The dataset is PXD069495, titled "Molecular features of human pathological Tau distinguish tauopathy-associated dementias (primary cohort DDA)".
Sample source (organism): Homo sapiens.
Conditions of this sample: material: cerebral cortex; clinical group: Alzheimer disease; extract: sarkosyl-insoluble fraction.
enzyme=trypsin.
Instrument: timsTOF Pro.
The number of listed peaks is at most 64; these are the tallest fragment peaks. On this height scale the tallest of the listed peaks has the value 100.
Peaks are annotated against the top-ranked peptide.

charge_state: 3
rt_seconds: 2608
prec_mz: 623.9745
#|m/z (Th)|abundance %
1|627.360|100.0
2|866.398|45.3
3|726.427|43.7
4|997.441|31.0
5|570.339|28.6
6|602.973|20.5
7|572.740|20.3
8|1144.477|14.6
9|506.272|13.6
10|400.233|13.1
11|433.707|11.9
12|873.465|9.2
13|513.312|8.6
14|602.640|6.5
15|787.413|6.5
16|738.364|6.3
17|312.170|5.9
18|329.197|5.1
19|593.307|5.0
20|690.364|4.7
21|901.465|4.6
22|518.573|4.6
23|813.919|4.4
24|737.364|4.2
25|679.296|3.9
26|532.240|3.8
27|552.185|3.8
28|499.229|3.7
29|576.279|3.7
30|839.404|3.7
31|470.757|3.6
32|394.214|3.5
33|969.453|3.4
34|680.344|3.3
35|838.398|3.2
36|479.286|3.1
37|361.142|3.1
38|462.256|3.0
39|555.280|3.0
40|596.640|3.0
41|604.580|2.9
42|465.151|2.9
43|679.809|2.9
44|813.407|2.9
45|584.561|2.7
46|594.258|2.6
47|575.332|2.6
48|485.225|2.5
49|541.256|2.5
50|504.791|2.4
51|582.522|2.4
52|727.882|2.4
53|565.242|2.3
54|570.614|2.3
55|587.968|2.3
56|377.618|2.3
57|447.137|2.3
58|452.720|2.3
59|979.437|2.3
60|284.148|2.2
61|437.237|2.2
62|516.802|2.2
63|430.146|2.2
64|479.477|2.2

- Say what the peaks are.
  {"y3": 329.197, "y4": 400.233, "y5": 513.312, "y6": 570.339, "y7": 627.360, "y8": 726.427, "y9": 873.465, "y9++": 437.237, "b4": 506.272, "b5": 593.307, "b6": 680.344, "b7": 737.364, "b8": 866.398, "b8++": 433.707, "b9": 997.441, "b9++": 499.229, "b10": 1144.477, "b10++": 572.740, "b13++": 679.296, "y3-NH3": 312.170, "b5-NH3": 576.279, "b9-H2O": 979.437, "b17-H2O++": 839.404, "a9": 969.453, "precursor-CH4SO+++": 602.640, "GEMM(+15.99) internal": 465.151}

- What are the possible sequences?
    RSYVSSGEMM(+15.99)VGGLAPGR (0.99)